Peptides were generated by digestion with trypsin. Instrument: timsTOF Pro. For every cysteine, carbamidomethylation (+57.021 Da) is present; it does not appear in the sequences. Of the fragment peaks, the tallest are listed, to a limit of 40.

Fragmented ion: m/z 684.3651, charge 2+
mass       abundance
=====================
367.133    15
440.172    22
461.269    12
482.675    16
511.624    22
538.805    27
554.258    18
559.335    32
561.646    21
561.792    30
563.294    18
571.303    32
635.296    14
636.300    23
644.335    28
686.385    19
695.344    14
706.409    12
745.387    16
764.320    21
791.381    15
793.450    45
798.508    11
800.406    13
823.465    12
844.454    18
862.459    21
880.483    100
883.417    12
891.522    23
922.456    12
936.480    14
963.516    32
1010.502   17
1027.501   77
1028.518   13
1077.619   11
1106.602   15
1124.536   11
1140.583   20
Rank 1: AGVLM[Oxidation]SSFIAEVK (99%)
Molecular formula: C61H102N14O19S
Theoretical neutral mass: 1366.7166 Da
Precursor mass error: -0.7 ppm
Cleavages seen: 7 of 12
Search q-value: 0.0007
Observed mass: 1366.716 Da
Order not shown by the fragments: A1-V3, A10-K13
Fragment ions:
y5+	559.335
y10-H2O++	561.792
y6+	706.409
b8-H2O+	791.381
y7+	793.450
y8-H2O+	862.459
y8+	880.483
b9+	922.456
y9-NH3+	1010.502
y9+	1027.501
y10+	1140.583